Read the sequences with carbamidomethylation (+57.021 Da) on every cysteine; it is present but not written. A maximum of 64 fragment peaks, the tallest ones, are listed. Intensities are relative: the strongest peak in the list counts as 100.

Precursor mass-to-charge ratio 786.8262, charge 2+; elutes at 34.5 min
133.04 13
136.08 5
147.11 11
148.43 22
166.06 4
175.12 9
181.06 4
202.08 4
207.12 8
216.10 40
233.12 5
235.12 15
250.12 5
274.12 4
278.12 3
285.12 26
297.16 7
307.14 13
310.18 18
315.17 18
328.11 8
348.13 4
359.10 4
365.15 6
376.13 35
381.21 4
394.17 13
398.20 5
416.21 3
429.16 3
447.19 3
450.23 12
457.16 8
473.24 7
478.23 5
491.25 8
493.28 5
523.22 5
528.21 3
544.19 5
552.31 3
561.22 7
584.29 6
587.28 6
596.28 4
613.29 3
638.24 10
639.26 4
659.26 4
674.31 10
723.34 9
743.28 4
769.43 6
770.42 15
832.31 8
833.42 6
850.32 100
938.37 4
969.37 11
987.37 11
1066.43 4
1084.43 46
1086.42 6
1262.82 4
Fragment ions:
147.11: y1 +K
307.14: y2 +C
394.17: y3 +S
523.22: y4 +E
638.24: y5 +D
850.32: y7 +PD
987.37: y8 +H
1084.43: y9 +P
216.10: b2 +SQ
376.13: b3 +C
832.31: y7-H2O
969.37: y8-H2O
1066.43: y9-H2O
359.10: b3-NH3
348.13: a3
207.12: int. PH-CO
235.12: int. PH
274.12: int. CL
328.11: int. PDD
457.16: int. PDDE
544.19: int. PDDES
Matches:
* SQCLPHPDDESCK 99%
Modifications: only the fixed ones
Intensity explained: 54%
From protein: Adenylate kinase 8 (g.17933, A0A1B6FAH0)
Precursor neutral mass: 1571.638 Da
Residues the ladder does not order: S1-Q2, P7-D8

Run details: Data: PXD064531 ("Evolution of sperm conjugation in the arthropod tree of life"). The sample: organism: Cuerna striata; material: spermatostyles (pooled from several males); extract: SDS-PAGE gel slice, in-gel tryptic digest; fraction: gel slice 3. Digestion: trypsin. The mass spectrometer was Orbitrap Fusion Lumos.